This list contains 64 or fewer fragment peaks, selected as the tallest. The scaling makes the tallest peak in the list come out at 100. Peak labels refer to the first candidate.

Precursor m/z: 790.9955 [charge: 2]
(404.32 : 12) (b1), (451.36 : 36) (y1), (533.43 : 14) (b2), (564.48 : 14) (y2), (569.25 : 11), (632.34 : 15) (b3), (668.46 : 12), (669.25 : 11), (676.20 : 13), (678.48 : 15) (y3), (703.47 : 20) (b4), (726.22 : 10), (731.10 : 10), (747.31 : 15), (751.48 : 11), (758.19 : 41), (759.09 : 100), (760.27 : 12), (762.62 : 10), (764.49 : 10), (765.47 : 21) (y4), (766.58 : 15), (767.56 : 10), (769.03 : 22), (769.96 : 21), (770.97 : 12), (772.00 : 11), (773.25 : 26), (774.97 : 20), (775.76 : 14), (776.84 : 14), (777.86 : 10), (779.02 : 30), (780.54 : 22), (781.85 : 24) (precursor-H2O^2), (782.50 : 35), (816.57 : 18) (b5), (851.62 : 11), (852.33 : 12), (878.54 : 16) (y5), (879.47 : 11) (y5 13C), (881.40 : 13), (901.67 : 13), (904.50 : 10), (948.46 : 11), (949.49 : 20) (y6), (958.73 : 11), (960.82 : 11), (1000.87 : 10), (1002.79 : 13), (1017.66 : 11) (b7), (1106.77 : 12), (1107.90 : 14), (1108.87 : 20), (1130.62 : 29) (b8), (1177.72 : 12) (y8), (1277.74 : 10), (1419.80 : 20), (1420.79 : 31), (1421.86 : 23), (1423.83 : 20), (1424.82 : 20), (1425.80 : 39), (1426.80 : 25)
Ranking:
1. (+304.21)-VEVALSNIK(+304.21), probability 0.99
Chemical formula: C59[13C]14H127N13[15N]4O20
Monoisotopic mass: 1579.9794 Da
Explained intensity: 25%
Cleavages seen: 8 of 8
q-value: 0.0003
Taxon: Homo sapiens
Order not fixed by the main ion series: none

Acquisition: Sample organism: Homo sapiens. HEK293T cells were subjected to Torin1 treatment or withdrawal of single amino acids, and newly synthesized proteins were labelled with azidohomoalanine, enriched on streptavidin and quantified by TMTpro 16plex. Sample conditions: strain: HEK293T; material: cultured cells; extract: AHA-labelled newly synthesized proteins, streptavidin enrichment. Digestion was done with trypsin. Instrument = Orbitrap Fusion Lumos; fragmentation = CID. Fragment masses are of low resolution, good to about 0.5 m/z.